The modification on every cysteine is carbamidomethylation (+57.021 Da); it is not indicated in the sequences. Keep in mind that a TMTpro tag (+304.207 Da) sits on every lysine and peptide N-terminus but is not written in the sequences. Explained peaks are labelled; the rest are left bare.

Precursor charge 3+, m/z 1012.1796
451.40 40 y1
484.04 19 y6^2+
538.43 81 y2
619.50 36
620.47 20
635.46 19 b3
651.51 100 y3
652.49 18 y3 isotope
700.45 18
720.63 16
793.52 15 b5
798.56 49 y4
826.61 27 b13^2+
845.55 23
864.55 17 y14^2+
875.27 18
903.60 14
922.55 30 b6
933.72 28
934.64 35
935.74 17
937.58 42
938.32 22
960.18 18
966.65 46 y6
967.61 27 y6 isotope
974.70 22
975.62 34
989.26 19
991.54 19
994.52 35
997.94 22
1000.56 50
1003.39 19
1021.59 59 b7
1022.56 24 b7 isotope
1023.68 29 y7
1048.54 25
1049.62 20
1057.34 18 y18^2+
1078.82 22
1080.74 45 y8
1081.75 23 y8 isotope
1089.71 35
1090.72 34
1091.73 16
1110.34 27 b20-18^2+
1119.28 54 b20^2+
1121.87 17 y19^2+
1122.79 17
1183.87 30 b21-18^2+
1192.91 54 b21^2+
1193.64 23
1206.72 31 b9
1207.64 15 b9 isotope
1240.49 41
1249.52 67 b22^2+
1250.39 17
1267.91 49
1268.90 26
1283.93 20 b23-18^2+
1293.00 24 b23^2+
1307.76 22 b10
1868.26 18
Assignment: AMQGTEVGQTDQTDSTGGPAFLSK (very high)
Modified residues: only the fixed ones | Chemical formula: C116[13C]14H210N30[15N]4O46S | Monoisotopic mass: 3033.5210 Da | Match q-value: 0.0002 | Protein: Transport and Golgi organization protein 1 homolog (MIA3, Q5JRA6) | Location: 696-719 | Measured neutral mass: 3033.517 Da | Order taken from the database: A1-Q3, G4-T5, G8-Q9, D11-T13, D14-T16, P19-A20

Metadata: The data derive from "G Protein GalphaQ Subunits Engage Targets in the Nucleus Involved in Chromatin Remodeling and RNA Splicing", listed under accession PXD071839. Sample organism: Homo sapiens. The digestion used trypsin. Instrument: Orbitrap Fusion; fragmentation: CID. The fragment scans are low resolution (about ±0.5 m/z).